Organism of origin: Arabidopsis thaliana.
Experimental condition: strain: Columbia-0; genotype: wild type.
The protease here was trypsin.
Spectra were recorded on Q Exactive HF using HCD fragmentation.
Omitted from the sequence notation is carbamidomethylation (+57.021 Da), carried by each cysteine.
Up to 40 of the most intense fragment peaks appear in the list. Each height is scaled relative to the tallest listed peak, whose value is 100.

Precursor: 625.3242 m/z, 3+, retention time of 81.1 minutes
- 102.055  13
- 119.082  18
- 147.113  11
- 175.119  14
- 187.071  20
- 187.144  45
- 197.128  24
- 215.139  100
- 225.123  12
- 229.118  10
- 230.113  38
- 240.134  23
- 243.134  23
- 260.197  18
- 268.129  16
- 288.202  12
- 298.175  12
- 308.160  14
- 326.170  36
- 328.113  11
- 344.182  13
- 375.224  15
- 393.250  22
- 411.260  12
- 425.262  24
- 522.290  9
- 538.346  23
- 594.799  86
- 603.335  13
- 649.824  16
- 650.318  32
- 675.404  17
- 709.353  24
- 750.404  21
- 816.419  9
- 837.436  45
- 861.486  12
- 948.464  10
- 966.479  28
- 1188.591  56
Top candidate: ELTITQPDDWHLHLR
ID confidence: 0.99
Lower-ranked matches: none found
PTMs: none
Calculated monoisotopic mass: 1872.9482 Da
Mass error: +1.3 ppm
Share of listed intensity explained: 60%
Cleavages seen: 10 of 14
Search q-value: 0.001
Protein match: Dihydroorotase, mitochondrial (PYR4, O04904)
Position in protein: 34-48
Species: Arabidopsis thaliana
Precursor neutral mass: 1872.951 Da
Order not fixed by the main ion series: E1-L2, T5-Q6, P7-D9
Assignments:
- 102.055  13 "a(1)"
- 119.082  18 "none"
- 147.113  11 "none"
- 175.119  14 "y(1)"
- 187.071  20 "none"
- 187.144  45 "none"
- 197.128  24 "none"
- 215.139  100 "a(2)"
- 225.123  12 "b(2)-H2O"
- 229.118  10 "none"
- 230.113  38 "int. TQ"
- 240.134  23 "none"
- 243.134  23 "b(2)"
- 260.197  18 "none"
- 268.129  16 "none"
- 288.202  12 "y(2)"
- 298.175  12 "none"
- 308.160  14 "none"
- 326.170  36 "b(3)-H2O"
- 328.113  11 "int. PDD"
- 344.182  13 "b(3)"
- 375.224  15 "none"
- 393.250  22 "none"
- 411.260  12 "none"
- 425.262  24 "y(3)"
- 522.290  9 "none"
- 538.346  23 "y(4)"
- 594.799  86 "y(9)++"
- 603.335  13 "none"
- 649.824  16 "y(10)-H2O++"
- 650.318  32 "y(10)-NH3++"
- 675.404  17 "y(5)"
- 709.353  24 "y(11)++"
- 750.404  21 "none"
- 816.419  9 "y(13)++"
- 837.436  45 "none"
- 861.486  12 "y(6)"
- 948.464  10 "none"
- 966.479  28 "none"
- 1188.591  56 "y(9)"